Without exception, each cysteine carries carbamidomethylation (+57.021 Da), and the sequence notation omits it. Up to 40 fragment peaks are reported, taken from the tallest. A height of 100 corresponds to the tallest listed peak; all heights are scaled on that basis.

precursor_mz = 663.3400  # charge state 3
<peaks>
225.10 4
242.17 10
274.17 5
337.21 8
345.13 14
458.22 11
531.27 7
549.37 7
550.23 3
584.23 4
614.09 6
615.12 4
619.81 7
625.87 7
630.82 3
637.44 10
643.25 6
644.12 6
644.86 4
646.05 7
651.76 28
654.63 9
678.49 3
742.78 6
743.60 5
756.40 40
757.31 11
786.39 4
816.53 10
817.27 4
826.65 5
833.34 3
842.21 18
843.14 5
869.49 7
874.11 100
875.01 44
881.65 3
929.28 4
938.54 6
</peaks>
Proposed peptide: LQDM[Oxidation]EEALQQAK[Label:13C(6)]EDLAK[Label:13C(6)]
Certainty: very high
Chemical formula: C70[13C]12H138N22O32S | Calculated mass: 1986.9971 Da | Cleavages seen: 9 of 16 | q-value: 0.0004 | Protein: Keratin, type II cytoskeletal 1b (Krt77, Q6IFZ6) | Taxon: Mus musculus | Precursor neutral mass: 1986.998 Da | Order taken from the database: L1-Q2, M4-E5, L8-Q9, K12-D14, L15-K17
Ion assignments:
<peaks>
225.10 4 [b2-17]
242.17 10 [b2]
274.17 5 [unassigned]
337.21 8 [y3]
345.13 14 [unassigned]
458.22 11 [y8^2+]
531.27 7 [unassigned]
549.37 7 [unassigned]
550.23 3 [unassigned]
584.23 4 [unassigned]
614.09 6 [y11^2+]
615.12 4 [unassigned]
619.81 7 [unassigned]
625.87 7 [unassigned]
630.82 3 [unassigned]
637.44 10 [b11^2+]
643.25 6 [unassigned]
644.12 6 [unassigned]
644.86 4 [unassigned]
646.05 7 [unassigned]
651.76 28 [unassigned]
654.63 9 [unassigned]
678.49 3 [y12^2+]
742.78 6 [unassigned]
743.60 5 [unassigned]
756.40 40 [unassigned]
757.31 11 [unassigned]
786.39 4 [y7]
816.53 10 [y14^2+]
817.27 4 [unassigned]
826.65 5 [b14^2+]
833.34 3 [b7]
842.21 18 [unassigned]
843.14 5 [unassigned]
869.49 7 [unassigned]
874.11 100 [y15^2+]
875.01 44 [unassigned]
881.65 3 [unassigned]
929.28 4 [unassigned]
938.54 6 [unassigned]
</peaks>

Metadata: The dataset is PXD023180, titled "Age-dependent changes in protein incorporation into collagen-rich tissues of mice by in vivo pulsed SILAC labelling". The sample under study is from Mus musculus. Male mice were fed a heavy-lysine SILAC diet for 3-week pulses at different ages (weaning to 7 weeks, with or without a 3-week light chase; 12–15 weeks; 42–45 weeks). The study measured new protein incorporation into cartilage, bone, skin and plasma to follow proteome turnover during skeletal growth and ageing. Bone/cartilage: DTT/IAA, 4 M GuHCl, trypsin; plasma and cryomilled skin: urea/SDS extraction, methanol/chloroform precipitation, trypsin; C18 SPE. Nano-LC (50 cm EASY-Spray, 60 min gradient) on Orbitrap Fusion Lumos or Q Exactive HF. Sample conditions: treatment: pulsed SILAC heavy lysine diet. The protease used was trypsin. Fragmentation = CID. Fragment masses are of low resolution, good to about 0.5 m/z.